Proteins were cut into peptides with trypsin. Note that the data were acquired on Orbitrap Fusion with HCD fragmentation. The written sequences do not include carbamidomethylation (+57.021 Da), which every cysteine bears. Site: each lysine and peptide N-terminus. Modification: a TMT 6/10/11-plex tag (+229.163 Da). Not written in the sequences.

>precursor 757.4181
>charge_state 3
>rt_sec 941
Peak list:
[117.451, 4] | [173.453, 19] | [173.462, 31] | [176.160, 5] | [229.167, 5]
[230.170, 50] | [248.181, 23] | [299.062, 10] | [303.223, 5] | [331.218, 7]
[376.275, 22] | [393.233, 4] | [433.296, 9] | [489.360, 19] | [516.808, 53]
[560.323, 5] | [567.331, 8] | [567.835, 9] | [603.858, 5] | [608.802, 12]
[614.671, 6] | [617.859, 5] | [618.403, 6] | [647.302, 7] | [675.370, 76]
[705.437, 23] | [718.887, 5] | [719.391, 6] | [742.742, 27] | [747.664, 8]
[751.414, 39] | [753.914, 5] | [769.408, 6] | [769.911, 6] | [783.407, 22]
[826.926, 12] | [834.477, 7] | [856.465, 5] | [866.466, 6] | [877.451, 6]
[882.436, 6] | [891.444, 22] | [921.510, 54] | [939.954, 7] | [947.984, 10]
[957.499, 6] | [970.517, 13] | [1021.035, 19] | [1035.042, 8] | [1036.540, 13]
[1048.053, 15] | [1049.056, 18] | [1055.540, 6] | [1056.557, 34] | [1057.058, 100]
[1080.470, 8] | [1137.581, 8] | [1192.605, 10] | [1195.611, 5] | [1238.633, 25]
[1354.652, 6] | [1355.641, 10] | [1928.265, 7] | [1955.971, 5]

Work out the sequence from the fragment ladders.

Converting the precursor at m/z 757.4181 (3+) to neutral mass gives 2269.232 Da.

y-ion ladder, read starting at the C-terminus, from H2O plus a proton (19.018):
y1 376.275: +357.257 = K(+229.16)
y2 489.360: +113.085 = L/I
y3 618.403: +129.043 = E
y4 705.437: +87.034 = S
y5 834.477: +129.040 = E
y6 921.510: +87.033 = S
y7 1036.540: +115.030 = D
y8 1137.581: +101.041 = T
y9 1238.633: +101.052 = T
Difference between MH+ and the last y ion: 1031.61 = an open gap

From the N-terminus, the b series, with one proton (1.007) as its origin:
b1 331.218: +330.211 = T with the terminal +229.16
b3 560.323: +229.105 = a gap (could be Q + T, in either order)

Across the two ladders, b 560.323 to the complement of y 1238.633: 472.29 = a gap (could be D + K(+229.16), in either order)

Together the steps give T<gap 229.105><gap 472.29>TTDSESELK, with each open stretch written as its mass. Mass does not tell L from I, so L stands for either.

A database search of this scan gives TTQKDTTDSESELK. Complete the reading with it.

- TQ: calculated 229.106, observed 229.105
- K(tmt)D: calculated 472.285, observed 472.29
Total: 2269.226 Da calculated, 2269.232 Da from the precursor.

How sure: almost certain, 99%
Identified fragments: y1 (376.275), y2 (489.360), y3 (618.403), y4 (705.437), y5 (834.477), y6 (921.510), y7 (1036.540), y8 (1137.581), y9 (1238.633), y13^2 (970.517), b1 (331.218), b3 (560.323), b5^2 (516.808), b6^2 (567.331), b7^2 (617.859), b8^2 (675.370), b9^2 (718.887), b10^2 (783.407), b11^2 (826.926), b12^2 (891.444), b13^2 (947.984), b12-H2O^2 (882.436), a1 (303.223), parent-H2O^3 (751.414), intact tag (230.170), b6^2 iso1 (567.835), b9^2 iso1 (719.391)